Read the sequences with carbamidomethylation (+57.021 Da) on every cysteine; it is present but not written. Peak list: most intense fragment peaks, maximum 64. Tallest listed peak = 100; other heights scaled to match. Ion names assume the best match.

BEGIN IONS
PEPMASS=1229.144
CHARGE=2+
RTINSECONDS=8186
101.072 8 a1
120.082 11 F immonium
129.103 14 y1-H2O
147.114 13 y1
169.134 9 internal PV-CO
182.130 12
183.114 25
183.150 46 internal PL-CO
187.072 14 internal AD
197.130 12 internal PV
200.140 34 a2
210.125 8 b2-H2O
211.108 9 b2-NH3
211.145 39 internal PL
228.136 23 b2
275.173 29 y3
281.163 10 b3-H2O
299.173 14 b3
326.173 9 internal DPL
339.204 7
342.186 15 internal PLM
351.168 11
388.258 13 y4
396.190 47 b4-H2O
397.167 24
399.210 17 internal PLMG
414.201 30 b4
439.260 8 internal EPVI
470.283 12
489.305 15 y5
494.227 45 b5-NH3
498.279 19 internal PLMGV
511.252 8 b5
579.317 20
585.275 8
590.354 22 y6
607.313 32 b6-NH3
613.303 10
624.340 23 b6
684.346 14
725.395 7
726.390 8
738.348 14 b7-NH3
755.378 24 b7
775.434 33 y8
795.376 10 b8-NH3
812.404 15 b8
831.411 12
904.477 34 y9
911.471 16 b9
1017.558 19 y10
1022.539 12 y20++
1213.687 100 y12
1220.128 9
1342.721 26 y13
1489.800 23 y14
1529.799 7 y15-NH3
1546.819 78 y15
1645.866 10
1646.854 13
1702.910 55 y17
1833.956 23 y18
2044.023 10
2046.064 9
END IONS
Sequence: QVADPLMGVGFEPVIEGQTTIGAK
Conf.: 99%
Mods: none | Molecular formula: C109H177N27O35S | Backbone bonds with an ion: 19 of 23 | From protein: Translocase of outer membrane 40 kDa subunit (TOM40, Q5AH14) | Location: 282-305 | Taxon: Candida albicans | Neutral mass: 2456.273 Da | Order not fixed by the main ion series: Q1-V2, P13-V14, G17-Q18, G22-A23

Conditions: The sample comes from Candida albicans. Conditions of this sample: material: isolated mitochondria; extract: FASP trypsin digest. Protease used: trypsin. Acquisition: HCD on LTQ Orbitrap Elite.